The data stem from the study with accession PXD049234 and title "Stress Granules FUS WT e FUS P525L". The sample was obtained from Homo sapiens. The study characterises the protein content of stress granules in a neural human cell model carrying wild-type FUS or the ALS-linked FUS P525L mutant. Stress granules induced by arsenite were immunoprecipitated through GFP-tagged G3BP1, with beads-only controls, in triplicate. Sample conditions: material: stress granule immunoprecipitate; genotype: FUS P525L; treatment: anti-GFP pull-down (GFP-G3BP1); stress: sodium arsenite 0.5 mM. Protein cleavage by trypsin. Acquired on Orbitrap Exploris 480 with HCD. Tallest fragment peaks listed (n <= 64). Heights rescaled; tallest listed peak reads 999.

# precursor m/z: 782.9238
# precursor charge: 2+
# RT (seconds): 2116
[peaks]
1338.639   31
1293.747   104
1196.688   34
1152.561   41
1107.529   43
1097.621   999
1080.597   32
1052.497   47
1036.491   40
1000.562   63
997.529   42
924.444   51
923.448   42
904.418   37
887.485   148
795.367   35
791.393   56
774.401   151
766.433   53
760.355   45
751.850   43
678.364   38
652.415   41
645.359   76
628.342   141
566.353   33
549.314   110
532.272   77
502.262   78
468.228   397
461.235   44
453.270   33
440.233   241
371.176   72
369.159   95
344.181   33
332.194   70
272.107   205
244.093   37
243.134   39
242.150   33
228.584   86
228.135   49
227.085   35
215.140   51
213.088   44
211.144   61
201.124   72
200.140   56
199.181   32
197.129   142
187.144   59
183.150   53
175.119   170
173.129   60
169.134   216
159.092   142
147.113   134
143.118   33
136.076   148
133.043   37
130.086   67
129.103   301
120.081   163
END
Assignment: C[Pyro-carbamidomethyl]KPVPLLELAEGQK, medium, 75%
Marked peaks: y1 147.113, y3 332.194, y4 461.235, y5 532.272, y6 645.359, y7 774.401, y8 887.485, y9 1000.562, y10 1097.621, y10^2 549.314, y11 1196.688, y12 1293.747, b2 272.107, b3 369.159, b4 468.228, b6 678.364, y1-H2O 129.103, y1-NH3 130.086, y10-NH3 1080.597, a4 440.233, internal PV-CO 169.134, internal PL-CO 183.150, internal PV 197.129, internal PL 211.144, internal LE-CO 215.140, internal LE 243.134, internal PLLE 453.270, internal PLLEL 566.353